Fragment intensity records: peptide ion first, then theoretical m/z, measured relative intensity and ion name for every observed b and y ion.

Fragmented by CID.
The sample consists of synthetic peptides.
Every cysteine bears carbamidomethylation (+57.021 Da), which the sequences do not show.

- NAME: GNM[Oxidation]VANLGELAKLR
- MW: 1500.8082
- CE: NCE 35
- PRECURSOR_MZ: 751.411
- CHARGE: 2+
#m/e | height [%] | Ion
786.483 | 100 | y7
1084.647 | 79 | y10
1013.610 | 58 | y9
899.567 | 32 | y8
600.419 | 31 | y5
665.879 | 29 | y12 2+
487.335 | 25 | y4
1183.716 | 24 | y11
729.462 | 18 | y6
416.298 | 17 | y3
288.203 | 14 | y2
592.362 | 14 | y11 2+
319.107 | 13 | b3
716.340 | 13 | b7
1327.704 | 11 | b13
722.901 | 10 | y13 2+
1086.525 | 10 | b11
418.175 | 7 | b4
507.309 | 7 | y9 2+
1015.488 | 7 | b10
489.213 | 6 | b5
542.827 | 5 | y10 2+
603.255 | 3 | b6
664.356 | 3 | b13 2+
902.404 | 3 | b9
1214.620 | 3 | b12
450.287 | 2 | y8 2+

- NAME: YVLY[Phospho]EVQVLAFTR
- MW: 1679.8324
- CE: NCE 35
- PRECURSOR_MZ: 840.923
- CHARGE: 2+
#m/e | height [%] | Ion
607.356 | 100 | y5
494.272 | 98 | y4
709.858 | 81 | y11 2+
1074.491 | 72 | b8
1187.575 | 68 | b9
423.235 | 53 | y3
1258.612 | 47 | b10
706.425 | 46 | y6
975.422 | 30 | b7
834.483 | 27 | y7
1305.624 | 27 | y10
933.552 | 24 | y8
1062.594 | 24 | y9
1405.680 | 22 | b11
748.295 | 17 | b5
619.253 | 15 | b4
1418.708 | 15 | y11
276.167 | 13 | y2
1506.728 | 7 | b12
263.139 | 6 | b2
847.364 | 5 | b6
376.223 | 4 | b3
759.392 | 4 | y12 2+
653.316 | 2 | y10 2+

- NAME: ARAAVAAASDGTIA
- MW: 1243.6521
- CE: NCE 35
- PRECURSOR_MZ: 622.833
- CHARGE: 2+
#m/e | height [%] | Ion
578.309 | 100 | b13 2+
521.767 | 50 | b12 2+
1042.528 | 48 | b12
682.399 | 32 | b8
469.288 | 18 | b5
563.267 | 18 | y6
540.325 | 14 | b6
611.362 | 14 | b7
769.432 | 14 | b9
776.378 | 11 | y9
884.458 | 11 | b10
476.235 | 9 | y5
634.304 | 9 | y7
203.139 | 7 | y2
587.315 | 7 | y13 2+
705.341 | 7 | y8
370.220 | 5 | b4
941.480 | 5 | b11
228.146 | 2 | b2
471.244 | 2 | b11 2+
875.447 | 2 | y10

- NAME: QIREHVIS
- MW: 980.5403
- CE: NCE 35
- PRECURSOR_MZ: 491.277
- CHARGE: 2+
#m/e | height [%] | Ion
438.756 | 100 | b7 2+
382.214 | 72 | b6 2+
763.421 | 21 | b6
664.353 | 11 | b5
332.680 | 10 | b5 2+
219.134 | 9 | y2
427.248 | 2 | y7 2+
455.261 | 2 | y4
740.405 | 2 | y6
318.202 | 1 | y3

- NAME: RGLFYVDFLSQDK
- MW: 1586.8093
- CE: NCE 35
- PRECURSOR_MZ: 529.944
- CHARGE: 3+
#m/e | height [%] | Ion
477.230 | 100 | y4
556.300 | 48 | b9 2+
637.346 | 48 | b5
590.314 | 46 | y5
852.410 | 45 | y7
426.709 | 39 | y7 2+
369.195 | 34 | y6 2+
599.816 | 33 | b10 2+
499.758 | 32 | b8 2+
737.383 | 28 | y6
851.441 | 25 | b7
368.711 | 21 | b6 2+
736.414 | 19 | b6
390.198 | 17 | y3
663.846 | 16 | b11 2+
721.359 | 16 | b12 2+
998.509 | 16 | b8
476.243 | 11 | y8 2+
474.282 | 10 | b4
262.140 | 9 | y2
426.224 | 9 | b7 2+
295.661 | 4 | y5 2+
319.176 | 4 | b5 2+
951.478 | 2 | y8